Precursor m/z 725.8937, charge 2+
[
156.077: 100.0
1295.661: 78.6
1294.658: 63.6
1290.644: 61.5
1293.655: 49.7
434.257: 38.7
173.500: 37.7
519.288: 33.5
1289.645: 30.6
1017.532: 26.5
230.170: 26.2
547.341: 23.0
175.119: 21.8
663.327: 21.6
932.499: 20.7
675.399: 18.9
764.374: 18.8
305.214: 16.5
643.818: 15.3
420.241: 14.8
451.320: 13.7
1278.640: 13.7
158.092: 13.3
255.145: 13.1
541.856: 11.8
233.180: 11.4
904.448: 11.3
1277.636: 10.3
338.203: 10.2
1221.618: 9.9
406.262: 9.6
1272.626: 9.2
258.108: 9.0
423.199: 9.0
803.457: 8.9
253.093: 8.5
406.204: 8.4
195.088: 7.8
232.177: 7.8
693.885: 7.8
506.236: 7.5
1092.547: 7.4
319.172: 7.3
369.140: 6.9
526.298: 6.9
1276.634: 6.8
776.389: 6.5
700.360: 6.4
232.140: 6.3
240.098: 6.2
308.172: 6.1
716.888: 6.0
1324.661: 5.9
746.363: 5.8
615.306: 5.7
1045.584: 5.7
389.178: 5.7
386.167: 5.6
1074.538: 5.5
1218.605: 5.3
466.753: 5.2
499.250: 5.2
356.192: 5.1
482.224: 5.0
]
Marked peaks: 158.09 = y1-NH3 | 175.12 = y1 | 232.14 = y2 | 305.21 = intact tag | 319.17 = y3 | 386.17 = internal QQE | 389.18 = y4-NH3 | 406.20 = y4 | 406.26 = a1 | 434.26 = b1 | 499.25 = internal IQQE | 519.29 = y5 | 547.34 = b2 | 675.40 = b3 | 716.89 = precursor-H2O++ | 776.39 = y7 | 803.46 = b4 | 904.45 = y8 | 932.50 = b5 | 1017.53 = y9 | 1045.58 = b6
Potential peptides: {"[+304.2071]-EIQQELSSGR": 0.99}
PTMs: a TMTpro tag on the N-terminus
Elemental formula: C54[13C]7H104N16[15N]2O22
Precursor mass error: -1.4 ppm
Intensity explained: 28%
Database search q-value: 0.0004
Observed mass: 1449.773 Da
Residues the ladder does not order: none

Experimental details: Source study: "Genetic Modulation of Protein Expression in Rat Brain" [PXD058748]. The sample was prepared from Rattus norvegicus. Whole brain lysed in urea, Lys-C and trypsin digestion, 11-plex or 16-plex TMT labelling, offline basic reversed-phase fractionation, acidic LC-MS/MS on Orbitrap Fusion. Experimental condition: material: whole brain. The protein sample was treated with trypsin for digestion. Fragment spectra were generated by HCD and measured on Orbitrap Fusion.